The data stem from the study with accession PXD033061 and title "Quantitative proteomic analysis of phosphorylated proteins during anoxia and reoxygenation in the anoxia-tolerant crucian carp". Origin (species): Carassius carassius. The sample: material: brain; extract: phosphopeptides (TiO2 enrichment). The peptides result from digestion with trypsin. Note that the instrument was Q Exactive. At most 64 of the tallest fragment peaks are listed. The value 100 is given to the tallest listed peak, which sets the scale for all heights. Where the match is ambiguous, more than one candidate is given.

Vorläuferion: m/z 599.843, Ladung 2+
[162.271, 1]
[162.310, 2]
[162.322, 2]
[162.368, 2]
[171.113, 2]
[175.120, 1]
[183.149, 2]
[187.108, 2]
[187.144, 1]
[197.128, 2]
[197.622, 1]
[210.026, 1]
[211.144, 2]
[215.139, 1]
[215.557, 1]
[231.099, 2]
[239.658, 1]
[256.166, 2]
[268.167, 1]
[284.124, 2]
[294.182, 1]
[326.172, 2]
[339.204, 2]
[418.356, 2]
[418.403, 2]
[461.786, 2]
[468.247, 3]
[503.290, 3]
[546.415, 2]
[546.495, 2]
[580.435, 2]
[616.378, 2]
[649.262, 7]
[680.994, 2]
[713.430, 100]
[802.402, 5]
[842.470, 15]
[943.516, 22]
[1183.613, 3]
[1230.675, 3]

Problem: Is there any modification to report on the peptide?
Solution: No, nothing to report.

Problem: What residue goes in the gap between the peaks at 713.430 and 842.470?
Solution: The step is 129.040; glutamate (E) has residue mass 129.043 and matches it.

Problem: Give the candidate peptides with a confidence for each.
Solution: AALTEPISIQR (prob. 0.99)

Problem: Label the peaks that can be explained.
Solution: 175.12 (y1+); 503.29 (y4+); 616.38 (y5+); 713.43 (y6+); 842.47 (y7+); 943.52 (y8+); 256.17 (b3+); 339.20 (b4-H2O+); 468.25 (b5-H2O+); 183.15 (internal PI-CO); 187.14 (internal LT-CO); 197.13 (internal LT-H2O); 211.14 (internal PI); 215.14 (internal LT); 231.10 (internal TE)

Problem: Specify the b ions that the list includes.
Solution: b3.

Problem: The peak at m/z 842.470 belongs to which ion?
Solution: At m/z 842.470: y7+, corresponding to the last 7 residues (EPISIQR), charge 1+.

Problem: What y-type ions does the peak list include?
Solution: y1, y4, y5, y6, y7 and y8.